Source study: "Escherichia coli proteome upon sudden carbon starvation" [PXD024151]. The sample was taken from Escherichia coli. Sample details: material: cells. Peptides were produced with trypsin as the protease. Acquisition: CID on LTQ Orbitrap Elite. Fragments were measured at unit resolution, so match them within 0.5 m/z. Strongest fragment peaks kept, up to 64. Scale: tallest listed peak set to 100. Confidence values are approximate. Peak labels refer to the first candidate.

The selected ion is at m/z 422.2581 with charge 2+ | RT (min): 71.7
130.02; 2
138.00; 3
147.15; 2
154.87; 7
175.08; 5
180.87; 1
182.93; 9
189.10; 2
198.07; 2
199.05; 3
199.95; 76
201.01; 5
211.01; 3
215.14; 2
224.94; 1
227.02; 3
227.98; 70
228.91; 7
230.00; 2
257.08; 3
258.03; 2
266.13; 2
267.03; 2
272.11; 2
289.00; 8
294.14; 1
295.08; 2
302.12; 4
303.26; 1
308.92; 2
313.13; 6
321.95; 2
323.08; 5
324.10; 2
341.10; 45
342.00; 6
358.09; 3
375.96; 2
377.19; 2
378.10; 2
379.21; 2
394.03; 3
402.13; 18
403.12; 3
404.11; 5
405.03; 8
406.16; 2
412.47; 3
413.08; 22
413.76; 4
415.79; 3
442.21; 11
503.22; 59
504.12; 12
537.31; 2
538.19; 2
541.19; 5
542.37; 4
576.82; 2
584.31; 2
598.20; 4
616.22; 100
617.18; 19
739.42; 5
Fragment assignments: 175.08 y1 +R, 289.00 y2 +N, 402.13 y3 +L, 503.22 y4 +T, 616.22 y5 +L, 227.98 b2 +NL, 341.10 b3 +L, 442.21 b4 +T, 598.20 y5-H2O, 211.01 b2-NH3, 323.08 b3-H2O, 199.95 a2, 313.13 a3, 413.08 parent-H2O^2+, 403.12 y3 isotope, 504.12 y4 isotope, 617.18 y5 isotope
Match: NLLTLNR (fairly high)
PTMs: none; Molecular formula: C36H66N12O11; Error: +5.0 ppm; Explained intensity: 77%; Bonds covered: 5 of 6; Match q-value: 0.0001; Observed mass: 842.502 Da